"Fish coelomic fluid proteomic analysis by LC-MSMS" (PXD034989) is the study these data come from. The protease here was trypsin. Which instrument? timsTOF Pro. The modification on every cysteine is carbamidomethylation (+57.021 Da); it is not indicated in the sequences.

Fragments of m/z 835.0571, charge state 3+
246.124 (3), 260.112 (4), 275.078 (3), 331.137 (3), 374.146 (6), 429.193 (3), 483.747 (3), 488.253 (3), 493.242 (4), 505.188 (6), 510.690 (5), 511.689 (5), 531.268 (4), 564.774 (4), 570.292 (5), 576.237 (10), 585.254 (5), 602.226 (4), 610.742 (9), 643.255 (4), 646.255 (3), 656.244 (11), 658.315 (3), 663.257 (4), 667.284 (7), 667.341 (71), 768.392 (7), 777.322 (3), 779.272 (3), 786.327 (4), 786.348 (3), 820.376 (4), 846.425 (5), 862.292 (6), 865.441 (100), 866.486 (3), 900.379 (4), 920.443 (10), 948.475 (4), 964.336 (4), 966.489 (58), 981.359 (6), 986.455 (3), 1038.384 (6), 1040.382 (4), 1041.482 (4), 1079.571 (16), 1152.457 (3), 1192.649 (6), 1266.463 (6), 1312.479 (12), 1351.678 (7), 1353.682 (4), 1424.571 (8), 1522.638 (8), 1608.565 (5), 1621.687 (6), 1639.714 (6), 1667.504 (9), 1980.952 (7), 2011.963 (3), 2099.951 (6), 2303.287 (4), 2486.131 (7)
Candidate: VCNMGTCGTGLCLLTPTPPYYK (99%)
Formula: C108H171N27O33S4
Monoisotopic mass: 2502.1415 Da
Mass error: +3.2 ppm
Matched intensity: 60%
Bonds covered: 12 of 21
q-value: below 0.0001
Ion assignments: 865.44 y(7), 667.34 y(5), 966.49 y(8), 1079.57 y(9), 1424.57 b(13), 768.39 y(6), 1980.95 y(18)-H2O, 1192.65 y(10), 862.29 b(8)-H2O, 1038.38 b(10), 981.36 b(9), 374.15 b(3), 505.19 b(4), 1621.69 b(15)-NH3, 570.29 y(4), 948.48 y(8)-H2O, 964.34 b(9)-NH3, 663.26 b(6), 488.25 CLLT internal, 275.08 CN internal, 483.75 y(8)^2